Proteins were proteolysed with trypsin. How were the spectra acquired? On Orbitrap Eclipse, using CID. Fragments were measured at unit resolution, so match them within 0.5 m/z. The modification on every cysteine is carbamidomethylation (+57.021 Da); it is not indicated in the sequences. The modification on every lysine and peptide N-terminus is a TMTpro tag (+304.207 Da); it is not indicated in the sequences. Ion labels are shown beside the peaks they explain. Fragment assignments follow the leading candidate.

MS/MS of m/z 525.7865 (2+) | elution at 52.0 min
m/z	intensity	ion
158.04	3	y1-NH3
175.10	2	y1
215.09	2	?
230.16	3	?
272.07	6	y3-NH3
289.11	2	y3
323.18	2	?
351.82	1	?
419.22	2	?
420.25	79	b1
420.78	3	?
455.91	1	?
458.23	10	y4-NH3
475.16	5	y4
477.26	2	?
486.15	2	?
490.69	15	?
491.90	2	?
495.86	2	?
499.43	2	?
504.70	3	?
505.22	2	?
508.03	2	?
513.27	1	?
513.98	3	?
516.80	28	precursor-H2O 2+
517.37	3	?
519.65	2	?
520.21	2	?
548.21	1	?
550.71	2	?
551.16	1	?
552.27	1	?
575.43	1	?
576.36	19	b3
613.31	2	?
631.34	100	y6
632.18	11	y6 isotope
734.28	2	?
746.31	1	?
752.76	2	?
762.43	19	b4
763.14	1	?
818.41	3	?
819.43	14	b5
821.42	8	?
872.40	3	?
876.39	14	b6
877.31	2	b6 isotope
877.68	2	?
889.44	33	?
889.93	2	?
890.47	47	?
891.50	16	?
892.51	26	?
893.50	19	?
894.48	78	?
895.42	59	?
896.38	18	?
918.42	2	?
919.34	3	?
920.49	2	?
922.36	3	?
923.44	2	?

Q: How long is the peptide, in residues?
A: It contains 7 residues.

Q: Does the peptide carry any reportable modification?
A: No.

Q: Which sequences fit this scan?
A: DGVWGGR, near certain

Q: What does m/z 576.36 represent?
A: m/z 576.36 is assigned as b3, that is, the first 3 residues (DGV), charge 1+.

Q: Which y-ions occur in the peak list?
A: y1, y3, y4 and y6.